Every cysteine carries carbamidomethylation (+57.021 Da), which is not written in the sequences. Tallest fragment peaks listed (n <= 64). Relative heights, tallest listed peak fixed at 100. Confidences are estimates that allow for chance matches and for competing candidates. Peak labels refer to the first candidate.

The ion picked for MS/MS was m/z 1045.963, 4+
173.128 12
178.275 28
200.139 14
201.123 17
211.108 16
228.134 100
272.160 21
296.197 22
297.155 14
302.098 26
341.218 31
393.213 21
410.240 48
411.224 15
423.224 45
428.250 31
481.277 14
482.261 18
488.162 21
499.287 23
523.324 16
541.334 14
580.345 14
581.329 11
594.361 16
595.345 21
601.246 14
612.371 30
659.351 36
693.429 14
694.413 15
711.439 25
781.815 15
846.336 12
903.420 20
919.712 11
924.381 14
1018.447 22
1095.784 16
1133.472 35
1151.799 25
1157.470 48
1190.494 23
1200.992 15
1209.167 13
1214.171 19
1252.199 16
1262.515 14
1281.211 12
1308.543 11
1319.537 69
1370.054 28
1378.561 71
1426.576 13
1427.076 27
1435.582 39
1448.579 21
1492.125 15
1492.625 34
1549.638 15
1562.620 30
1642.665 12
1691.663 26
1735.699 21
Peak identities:
y3 +FEK	423.22
y5 +HV	659.35
y7 +ED	903.42
y8 +D	1018.45
y9 +D	1133.47
y10 +E	1262.52
y11 +G	1319.54
y12 +E	1448.58
y13 +N	1562.62
y13²⁺	781.82
y14 +E	1691.66
y14²⁺	846.34
y16²⁺ +GV	924.38
y22²⁺	1200.99
y25²⁺ +PEE	1378.56
y26²⁺ +N	1435.58
y27²⁺ +I	1492.13
y28²⁺ +D	1549.64
y30²⁺ +DA	1642.67
y32²⁺ +GE	1735.70
y32³⁺	1157.47
y33³⁺ +V	1190.49
y34³⁺ +A	1214.17
b2 +LN	228.13
b3 +L	341.22
b4 +S	428.25
b5 +L	541.33
b6 +A	612.37
b7 +V	711.44
y25-NH3²⁺	1370.05
y26-H2O²⁺	1426.58
y26-NH3²⁺	1427.08
b2-NH3	211.11
b4-H2O	410.24
b4-NH3	411.22
b5-H2O	523.32
b6-H2O	594.36
b6-NH3	595.35
b7-H2O	693.43
b7-NH3	694.41
a2	200.14
int. LS-CO	173.13
int. LS	201.12
int. SLA	272.16
int. GED	302.10
y27²⁺ M+1	1492.63
Candidate: LNLSLAVGEDADINPEEHSNSGAGVENEGEDDEDHVFEK
Certainty: near certain
PTMs: none
Elemental formula: C173H262N48O73
Calculated monoisotopic mass: 4179.8265 Da
Matched intensity: 80%
Bonds covered: 23 of 38
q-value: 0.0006
Protein: DNA replication licensing factor MCM3 (MCM3, P24279)
Position in protein: 586-624
Protein's organism: Saccharomyces cerevisiae
Precursor neutral mass: 4179.823 Da

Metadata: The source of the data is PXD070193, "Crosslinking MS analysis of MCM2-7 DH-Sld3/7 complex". Sampled organism(s): Saccharomyces cerevisiae. Experimental condition: run type: fraction series; material: purified MCM2-7 double hexamer-Sld3/Sld7 protein complex; treatment: BS3 crosslinking; dose: 5 mM BS3; extract: tryptic peptides, size exclusion enriched crosslinked peptides; fraction: SEC fraction 8. Enzyme used for proteolysis: trypsin. The peptides were measured on Orbitrap Fusion Lumos.